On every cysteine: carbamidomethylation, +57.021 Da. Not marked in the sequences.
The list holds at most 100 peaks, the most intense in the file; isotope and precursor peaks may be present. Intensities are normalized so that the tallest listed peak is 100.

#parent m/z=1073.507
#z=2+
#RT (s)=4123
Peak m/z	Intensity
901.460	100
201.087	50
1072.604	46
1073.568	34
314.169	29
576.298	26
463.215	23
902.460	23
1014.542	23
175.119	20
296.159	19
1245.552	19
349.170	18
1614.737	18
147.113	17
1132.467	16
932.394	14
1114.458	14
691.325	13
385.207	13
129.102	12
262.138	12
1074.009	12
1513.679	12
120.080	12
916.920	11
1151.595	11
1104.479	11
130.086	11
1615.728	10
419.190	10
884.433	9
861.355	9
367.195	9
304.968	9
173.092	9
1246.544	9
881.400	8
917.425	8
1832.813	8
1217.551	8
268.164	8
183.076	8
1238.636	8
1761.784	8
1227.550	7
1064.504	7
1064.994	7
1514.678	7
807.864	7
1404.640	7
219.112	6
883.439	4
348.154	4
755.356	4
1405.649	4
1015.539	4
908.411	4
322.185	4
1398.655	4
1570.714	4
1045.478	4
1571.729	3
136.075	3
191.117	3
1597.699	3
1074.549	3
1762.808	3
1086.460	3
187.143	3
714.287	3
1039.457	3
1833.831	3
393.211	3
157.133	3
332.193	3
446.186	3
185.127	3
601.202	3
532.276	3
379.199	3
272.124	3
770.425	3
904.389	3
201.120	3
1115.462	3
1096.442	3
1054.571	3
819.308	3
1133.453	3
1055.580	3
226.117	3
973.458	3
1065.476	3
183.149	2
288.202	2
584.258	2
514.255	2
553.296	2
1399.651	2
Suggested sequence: EAIAFTDCSHLPLDLNSDK
Chance of being right: 99%
Modifications: only the fixed ones
Molecular formula: C92H144N24O33S
Intensity explained: 73%
Bond coverage: 16 of 18
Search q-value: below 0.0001
Measured neutral mass: 2144.999 Da
Interpreted peaks: immonium F 120.080, y1-H2O 129.102, y1-NH3 130.086, y1 147.113, internal-AI-CO 157.133, a2 173.092, b2-H2O 183.076, internal-AI 185.127, internal-AF-CO 191.117, b2 201.087, internal-AF 219.112, y2 262.138, b3-H2O 296.159, b3 314.169, internal-IAF 332.193, y3 349.170, b4-H2O 367.195, b4 385.207, y4-NH3 446.186, y4 463.215, b5-H2O 514.255, b5 532.276, internal-PLDLN 553.296, y5 576.298, y6 691.325, y14++ 807.864, y15++ 881.400, y8-H2O 883.439, y8-NH3 884.433, y8 901.460, y8 13C 902.460, y16-NH3++ 908.411, y16++ 916.920, y16++ 13C 917.425, y17++ 973.458, y9 1014.542, y9 13C 1015.539, precursor-H2O++ 1064.504, a10 1104.479, b10-H2O 1114.458, b10-H2O 13C 1115.462, b10 1132.467, y10 1151.595, a11 1217.551, b11-H2O 1227.550, y11 1238.636, b11 1245.552, b11 13C 1246.544, y12 1398.655, y12 13C 1399.651, y13 1513.679, y13 13C 1514.678, b14 1570.714, b14 13C 1571.729, y14-NH3 1597.699, y14 1614.737, y14 13C 1615.728, y15 1761.784, y16 1832.813, y16 13C 1833.831

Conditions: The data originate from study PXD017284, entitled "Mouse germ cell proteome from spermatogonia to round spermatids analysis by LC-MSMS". Source species: Mus musculus. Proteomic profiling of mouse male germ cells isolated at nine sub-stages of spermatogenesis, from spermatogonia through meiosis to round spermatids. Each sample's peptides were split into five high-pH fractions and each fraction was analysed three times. Sample conditions: material: male germ cells; time: round spermatids; fraction: fraction 1. Cleaved with trypsin. For these measurements the instrument was Q Exactive HF and fragmentation was done by HCD.